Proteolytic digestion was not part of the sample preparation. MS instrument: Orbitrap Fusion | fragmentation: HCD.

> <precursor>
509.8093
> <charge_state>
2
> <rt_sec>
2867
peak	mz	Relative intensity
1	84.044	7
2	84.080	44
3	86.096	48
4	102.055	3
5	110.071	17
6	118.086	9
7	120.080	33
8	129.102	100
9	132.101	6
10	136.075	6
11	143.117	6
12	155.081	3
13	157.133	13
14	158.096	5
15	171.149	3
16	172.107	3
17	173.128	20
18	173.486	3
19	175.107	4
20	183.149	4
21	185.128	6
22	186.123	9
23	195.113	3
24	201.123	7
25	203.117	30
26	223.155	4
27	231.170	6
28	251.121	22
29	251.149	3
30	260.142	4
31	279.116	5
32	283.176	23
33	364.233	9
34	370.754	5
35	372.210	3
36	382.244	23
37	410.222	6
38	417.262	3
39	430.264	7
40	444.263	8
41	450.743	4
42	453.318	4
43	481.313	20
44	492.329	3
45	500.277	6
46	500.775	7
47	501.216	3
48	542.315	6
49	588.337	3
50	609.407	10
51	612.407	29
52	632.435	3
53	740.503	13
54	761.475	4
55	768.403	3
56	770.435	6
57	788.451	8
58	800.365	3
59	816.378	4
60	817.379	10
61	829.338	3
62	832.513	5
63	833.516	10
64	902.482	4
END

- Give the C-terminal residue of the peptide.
  Leucine or isoleucine, L/I.

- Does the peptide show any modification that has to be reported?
  Modifications to report: none.

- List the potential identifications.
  {"FMKPGKVVL": "confident, 98%"}

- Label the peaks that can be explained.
  132.101 → y1+ +L
231.170 → y2+ +V
612.407 → y6+
740.503 → y7+ +K
370.754 → y7++
279.116 → b2+ +FM
788.451 → b7+
444.263 → b8++ +V
770.435 → b7-H2O+
251.121 → a2+
283.176 → int KPG
382.244 → int PGKV
481.313 → int PGKVV
84.080 → imm(K-NH3)
86.096 → imm(L/I)
120.080 → imm(F)

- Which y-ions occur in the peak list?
  y1, y2, y6 and y7.

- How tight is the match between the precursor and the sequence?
  Error in ppm: -0.5 (calculated m/z 509.8095).

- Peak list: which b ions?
  b2, b7 and b8.

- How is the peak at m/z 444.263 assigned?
  m/z: 444.263 | Ion: b8++ | Description: the first 8 residues (FMKPGKVV), charge 2+